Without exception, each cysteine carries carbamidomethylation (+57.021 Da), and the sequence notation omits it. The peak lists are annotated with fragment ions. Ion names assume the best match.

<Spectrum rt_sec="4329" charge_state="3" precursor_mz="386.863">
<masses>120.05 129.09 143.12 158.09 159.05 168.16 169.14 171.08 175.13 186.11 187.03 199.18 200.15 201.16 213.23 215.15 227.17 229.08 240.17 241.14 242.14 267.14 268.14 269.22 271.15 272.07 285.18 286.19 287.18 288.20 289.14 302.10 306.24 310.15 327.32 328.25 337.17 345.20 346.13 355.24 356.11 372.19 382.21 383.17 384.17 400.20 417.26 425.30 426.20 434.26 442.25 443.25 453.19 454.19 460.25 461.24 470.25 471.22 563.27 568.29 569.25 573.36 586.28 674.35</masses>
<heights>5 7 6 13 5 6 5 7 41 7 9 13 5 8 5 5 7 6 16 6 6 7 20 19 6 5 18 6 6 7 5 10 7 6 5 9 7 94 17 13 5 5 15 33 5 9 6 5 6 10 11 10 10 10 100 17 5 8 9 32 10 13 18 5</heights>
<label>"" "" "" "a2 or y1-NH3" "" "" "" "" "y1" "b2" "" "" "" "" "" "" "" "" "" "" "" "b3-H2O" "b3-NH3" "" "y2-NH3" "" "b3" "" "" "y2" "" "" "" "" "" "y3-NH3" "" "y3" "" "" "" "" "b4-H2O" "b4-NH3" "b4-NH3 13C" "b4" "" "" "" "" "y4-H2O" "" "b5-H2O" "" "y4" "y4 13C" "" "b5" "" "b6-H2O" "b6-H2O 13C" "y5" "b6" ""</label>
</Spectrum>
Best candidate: QGVDADIN(deam)GLR - 0.98
Mods: deamidation on N8; Intensity explained: 62%; Measured neutral mass: 1157.567 Da

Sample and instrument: Sample organism: Homo sapiens. Experimental condition: material: neuron-derived exosomes from blood plasma; clinical group: Parkinson disease; extract: L1CAM immunocapture, S-trap tryptic digest. Protein digestion was performed with trypsin. Fragmentation by HCD; spectra measured on Orbitrap Fusion. Expect fragment mass errors of up to 0.5 m/z.